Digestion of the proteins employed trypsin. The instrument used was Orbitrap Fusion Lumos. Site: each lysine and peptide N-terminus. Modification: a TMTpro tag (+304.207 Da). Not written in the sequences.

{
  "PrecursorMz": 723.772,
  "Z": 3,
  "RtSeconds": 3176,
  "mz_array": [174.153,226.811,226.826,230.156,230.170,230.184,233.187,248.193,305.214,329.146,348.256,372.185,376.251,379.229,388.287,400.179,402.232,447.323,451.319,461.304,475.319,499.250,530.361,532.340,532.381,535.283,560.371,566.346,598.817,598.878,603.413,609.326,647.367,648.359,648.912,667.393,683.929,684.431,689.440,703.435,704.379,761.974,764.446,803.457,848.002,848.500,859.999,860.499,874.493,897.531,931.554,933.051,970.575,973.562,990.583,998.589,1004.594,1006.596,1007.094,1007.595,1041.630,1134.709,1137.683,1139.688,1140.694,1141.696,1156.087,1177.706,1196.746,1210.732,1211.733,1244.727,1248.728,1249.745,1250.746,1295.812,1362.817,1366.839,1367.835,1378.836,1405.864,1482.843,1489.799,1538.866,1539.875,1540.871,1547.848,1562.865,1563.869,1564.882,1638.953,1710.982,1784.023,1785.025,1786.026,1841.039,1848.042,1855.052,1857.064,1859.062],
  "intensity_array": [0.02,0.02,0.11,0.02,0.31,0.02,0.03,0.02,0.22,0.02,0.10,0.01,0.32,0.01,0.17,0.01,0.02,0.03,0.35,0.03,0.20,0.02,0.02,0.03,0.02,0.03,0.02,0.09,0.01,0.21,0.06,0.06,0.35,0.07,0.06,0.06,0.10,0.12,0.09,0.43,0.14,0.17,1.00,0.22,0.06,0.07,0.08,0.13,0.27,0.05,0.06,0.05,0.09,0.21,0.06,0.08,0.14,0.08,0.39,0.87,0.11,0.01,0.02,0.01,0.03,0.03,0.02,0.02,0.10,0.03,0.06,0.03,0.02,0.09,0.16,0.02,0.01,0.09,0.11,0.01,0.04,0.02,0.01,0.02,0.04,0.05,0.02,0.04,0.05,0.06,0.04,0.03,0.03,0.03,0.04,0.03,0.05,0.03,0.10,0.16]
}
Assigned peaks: 305.214 = tag ion, 329.146 = int VGDG, 348.256 = a1, 376.251 = b1, 447.323 = a2, 451.319 = y1, 475.319 = b2, 530.361 = int KP, 532.340 = b3, 566.346 = y2, 598.878 = y5^2, 603.413 = int AVK, 647.367 = b4, 667.393 = y3, 683.929 = y7^2, 684.431 = y7^2 iso1, 703.435 = b9^2, 761.974 = y9^2, 764.446 = y4, 803.457 = b6, 848.002 = y11^2, 848.500 = y11^2 iso1, 859.999 = b12^2, 860.499 = b12^2 iso1, 874.493 = b7, 897.531 = y12^2, 973.562 = b8, 1196.746 = y5, 1295.812 = y6, 1405.864 = b9
Proposed peptide: AVGDGVAVKPTDK [99%]
Elemental formula: C78[13C]21H168N18[15N]6O28 | Calculated monoisotopic mass: 2168.2987 Da | Measured neutral mass: 2168.294 Da | Order not fixed by the main ion series: G5-V6